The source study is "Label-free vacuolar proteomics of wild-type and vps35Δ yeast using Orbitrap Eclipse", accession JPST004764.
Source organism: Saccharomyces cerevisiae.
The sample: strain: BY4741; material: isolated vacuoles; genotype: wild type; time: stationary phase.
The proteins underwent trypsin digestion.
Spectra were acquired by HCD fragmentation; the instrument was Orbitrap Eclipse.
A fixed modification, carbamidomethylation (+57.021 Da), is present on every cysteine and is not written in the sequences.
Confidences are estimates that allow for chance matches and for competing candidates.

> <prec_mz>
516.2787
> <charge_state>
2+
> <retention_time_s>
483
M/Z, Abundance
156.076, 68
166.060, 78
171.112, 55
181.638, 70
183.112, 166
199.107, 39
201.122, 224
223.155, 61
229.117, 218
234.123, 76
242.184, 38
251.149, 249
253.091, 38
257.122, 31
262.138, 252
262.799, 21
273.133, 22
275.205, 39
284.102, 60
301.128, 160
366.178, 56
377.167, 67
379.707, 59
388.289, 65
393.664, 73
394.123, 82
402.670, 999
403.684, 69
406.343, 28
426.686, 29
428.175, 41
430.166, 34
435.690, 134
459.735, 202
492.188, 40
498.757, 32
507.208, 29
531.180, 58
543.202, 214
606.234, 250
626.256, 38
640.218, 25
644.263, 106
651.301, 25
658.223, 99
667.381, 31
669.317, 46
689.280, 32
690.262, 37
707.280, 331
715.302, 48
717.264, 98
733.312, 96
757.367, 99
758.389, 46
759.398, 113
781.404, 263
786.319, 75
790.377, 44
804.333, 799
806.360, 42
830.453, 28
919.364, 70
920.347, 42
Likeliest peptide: LHDYDLKK
P(correct): 0.98
Modifications: none
Theoretical neutral mass: 1030.5447 Da
Error: -1.8 ppm
Matched intensity: 15%
Bonds covered: 5 of 7
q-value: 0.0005
Protein match: Iron transporter SMF3 (SMF3, Q12078)
Location: 226-233
Species: Saccharomyces cerevisiae
Neutral mass: 1030.543 Da
Annotation: 223.16 a2, 251.15 b2, 275.21 y2, 366.18 b3, 388.29 y3, 459.74 y7++, 626.26 b5-H2O, 644.26 b5, 781.40 y6